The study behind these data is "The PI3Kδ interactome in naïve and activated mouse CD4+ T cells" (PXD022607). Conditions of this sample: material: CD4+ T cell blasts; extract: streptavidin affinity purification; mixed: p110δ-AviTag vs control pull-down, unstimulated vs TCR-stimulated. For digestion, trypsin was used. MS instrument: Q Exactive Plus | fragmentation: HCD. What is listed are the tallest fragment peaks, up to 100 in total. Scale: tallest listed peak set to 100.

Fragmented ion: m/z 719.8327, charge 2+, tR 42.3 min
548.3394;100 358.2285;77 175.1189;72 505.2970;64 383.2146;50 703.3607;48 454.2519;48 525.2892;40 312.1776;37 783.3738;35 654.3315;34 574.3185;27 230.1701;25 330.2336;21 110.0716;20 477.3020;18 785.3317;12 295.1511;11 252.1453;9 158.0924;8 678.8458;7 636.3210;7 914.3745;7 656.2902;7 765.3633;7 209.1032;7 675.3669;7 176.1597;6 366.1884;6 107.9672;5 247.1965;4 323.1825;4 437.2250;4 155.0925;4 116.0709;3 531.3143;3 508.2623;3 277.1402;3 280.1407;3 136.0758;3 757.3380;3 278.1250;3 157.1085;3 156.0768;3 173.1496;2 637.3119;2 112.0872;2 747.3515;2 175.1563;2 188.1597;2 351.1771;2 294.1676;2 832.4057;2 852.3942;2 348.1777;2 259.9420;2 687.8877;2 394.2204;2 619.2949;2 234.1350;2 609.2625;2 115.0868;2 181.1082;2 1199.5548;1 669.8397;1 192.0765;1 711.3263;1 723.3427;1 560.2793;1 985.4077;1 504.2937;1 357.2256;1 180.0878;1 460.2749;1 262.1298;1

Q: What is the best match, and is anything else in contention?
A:
* [TMT6plex]-QFC[Trioxidation]EEAAAHR - probable

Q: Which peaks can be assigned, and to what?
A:
- H immonium, 110.0716
- R-NH3 immonium, 112.0872
- y1-H2O, 157.1085
- y1-NH3, 158.0924
- y1, 175.1189
- int(AH-CO), 181.1082
- int(AH), 209.1032
- tag ion, 230.1701
- int(AAH), 280.1407
- y2-H2O, 294.1676
- y2-NH3, 295.1511
- y2, 312.1776
- a1, 330.2336
- int(AAAH), 351.1771
- b1, 358.2285
- y3-NH3, 366.1884
- y3, 383.2146
- y4-NH3, 437.2250
- y4, 454.2519
- a2, 477.3020
- b2, 505.2970
- y5-NH3, 508.2623
- y5, 525.2892
- y6-H2O, 636.3210
- y6, 654.3315
- b3, 656.2902
- a4, 757.3380
- y7-H2O, 765.3633
- y7, 783.3738
- b4, 785.3317
- b5, 914.3745
- b6, 985.4077